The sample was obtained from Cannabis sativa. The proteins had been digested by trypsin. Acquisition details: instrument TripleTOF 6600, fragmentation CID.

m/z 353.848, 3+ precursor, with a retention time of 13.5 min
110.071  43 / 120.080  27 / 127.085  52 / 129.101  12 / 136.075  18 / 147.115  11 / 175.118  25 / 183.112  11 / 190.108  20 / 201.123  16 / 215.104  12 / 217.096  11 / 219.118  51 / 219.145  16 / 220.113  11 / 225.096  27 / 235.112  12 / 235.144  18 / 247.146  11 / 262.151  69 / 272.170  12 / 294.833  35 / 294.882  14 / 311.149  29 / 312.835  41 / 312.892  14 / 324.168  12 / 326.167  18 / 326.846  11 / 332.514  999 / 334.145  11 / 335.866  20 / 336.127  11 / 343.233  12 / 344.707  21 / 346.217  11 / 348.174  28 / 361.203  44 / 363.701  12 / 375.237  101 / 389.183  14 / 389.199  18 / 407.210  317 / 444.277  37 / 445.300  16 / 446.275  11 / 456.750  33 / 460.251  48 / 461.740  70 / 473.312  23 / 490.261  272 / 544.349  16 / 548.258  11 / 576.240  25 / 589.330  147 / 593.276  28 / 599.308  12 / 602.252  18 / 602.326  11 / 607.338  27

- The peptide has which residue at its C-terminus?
  R, that is, arginine.

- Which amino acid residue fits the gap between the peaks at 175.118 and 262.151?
  The match is serine (S): gap 87.033, residue mass 87.032.

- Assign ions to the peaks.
  175.118 y1 +R; 262.151 y2 +S; 375.237 y3 +L; 490.261 y4 +D; 589.330 y5 +V; 363.701 y6(2+) +H; 407.210 y7(2+) +S; 456.750 y8(2+) +V; 334.145 b3 +M(ox)VS; 183.112 b2-CH4SO; 219.118 a2; 332.514 precursor-CH4SO(3+); 348.174 precursor-NH3(3+); 324.168 int. VSH; 110.071 H immonium

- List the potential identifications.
  1. M(ox)VSHVDLSR | 99%

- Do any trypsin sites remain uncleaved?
  There are none.

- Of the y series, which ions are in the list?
  y1, y2, y3, y4, y5, y6, y7 and y8.

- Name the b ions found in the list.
  b3.